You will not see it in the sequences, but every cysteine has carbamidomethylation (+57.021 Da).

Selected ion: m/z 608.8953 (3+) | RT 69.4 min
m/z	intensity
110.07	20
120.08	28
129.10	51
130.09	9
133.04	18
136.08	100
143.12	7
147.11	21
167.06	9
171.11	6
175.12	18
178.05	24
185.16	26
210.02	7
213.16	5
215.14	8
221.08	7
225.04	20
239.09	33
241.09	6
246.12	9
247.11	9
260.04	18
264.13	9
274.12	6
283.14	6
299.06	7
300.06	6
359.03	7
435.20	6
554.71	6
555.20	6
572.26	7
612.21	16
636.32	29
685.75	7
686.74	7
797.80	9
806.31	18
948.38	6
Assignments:
147.11: y1 +K
435.20: y3 +CQ
572.26: y4 +H
948.38: y7 +SCE
554.71: y8++ +C
612.21: y9++ +D
685.75: y10++ +F
129.10: y1-H2O
130.09: y1-NH3
274.12: b2-H2O
686.74: b10-H2O++
264.13: a2
555.20: int EHCQ
110.07: Imm-H
120.08: Imm-F
133.04: Imm-C(cam)
136.08: Imm-Y
Sequence: QYYFDCSCEHCQK - 0.99
PTMs: only the fixed ones
Formula: C76H105N21O26S3
Calculated monoisotopic mass: 1823.6702 Da
Explained intensity: 53%
Measured neutral mass: 1823.664 Da

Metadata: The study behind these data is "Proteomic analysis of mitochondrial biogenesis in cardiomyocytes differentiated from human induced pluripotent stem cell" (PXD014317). Species in the dataset: Homo sapiens and Mus musculus. Sample details: material: heart; time: adult (90 days); extract: mitochondria-enriched protein extract. Proteolysis was carried out with trypsin. MS/MS acquired on Q Exactive.